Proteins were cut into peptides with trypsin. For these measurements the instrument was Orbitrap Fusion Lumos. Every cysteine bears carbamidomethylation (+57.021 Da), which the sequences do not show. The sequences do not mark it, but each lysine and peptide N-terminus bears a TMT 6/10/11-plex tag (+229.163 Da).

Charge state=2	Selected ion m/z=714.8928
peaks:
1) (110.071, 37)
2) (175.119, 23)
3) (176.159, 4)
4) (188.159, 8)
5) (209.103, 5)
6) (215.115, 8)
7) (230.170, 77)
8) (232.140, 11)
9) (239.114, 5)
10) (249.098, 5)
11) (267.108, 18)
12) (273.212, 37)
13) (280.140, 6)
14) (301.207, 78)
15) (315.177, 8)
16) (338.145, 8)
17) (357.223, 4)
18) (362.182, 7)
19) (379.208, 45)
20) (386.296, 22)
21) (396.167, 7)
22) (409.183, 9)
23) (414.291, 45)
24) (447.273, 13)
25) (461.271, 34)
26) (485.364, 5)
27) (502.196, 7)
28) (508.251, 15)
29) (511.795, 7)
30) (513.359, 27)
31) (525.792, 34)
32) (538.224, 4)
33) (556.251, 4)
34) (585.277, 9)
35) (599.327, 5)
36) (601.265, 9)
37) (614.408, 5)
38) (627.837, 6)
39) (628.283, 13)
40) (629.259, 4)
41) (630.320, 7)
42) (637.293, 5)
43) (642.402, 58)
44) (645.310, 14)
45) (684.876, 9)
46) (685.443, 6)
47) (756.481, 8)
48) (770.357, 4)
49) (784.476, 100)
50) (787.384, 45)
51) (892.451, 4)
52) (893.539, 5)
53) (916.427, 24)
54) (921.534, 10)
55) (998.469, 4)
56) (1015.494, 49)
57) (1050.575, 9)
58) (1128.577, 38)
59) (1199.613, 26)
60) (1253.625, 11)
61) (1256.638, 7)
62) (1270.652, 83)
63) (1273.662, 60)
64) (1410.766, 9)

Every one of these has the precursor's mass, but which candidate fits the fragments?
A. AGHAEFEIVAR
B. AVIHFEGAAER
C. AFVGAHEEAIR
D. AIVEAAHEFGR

Pick D, AIVEAAHEFGR. Matched b and y ions stand at 4 for A, 6 for B, 4 for C and 20 for D.

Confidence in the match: confident, 99%
Annotation:
  110.071 immonium H
  175.119 y1
  209.103 internal AH
  215.115 y2-NH3
  230.170 cleaved tag
  232.140 y2
  239.114 internal HE-CO
  249.098 internal HE-H2O
  267.108 internal HE
  273.212 a1
  280.140 internal AAH
  301.207 b1
  338.145 internal AHE
  362.182 y3-NH3
  379.208 y3
  386.296 a2
  409.183 internal EAAH
  414.291 b2
  461.271 b7++
  485.364 a3
  508.251 y4
  513.359 b3
  525.792 b8++
  599.327 b9++
  614.408 a4
  627.837 b10++
  628.283 y5-NH3
  642.402 b4
  645.310 y5
  756.481 a6
  770.357 y7-NH3
  784.476 b6
  787.384 y7
  893.539 a7
  916.427 y8
  921.534 b7
  998.469 y9-NH3
  1015.494 y9
  1050.575 b8
  1128.577 y10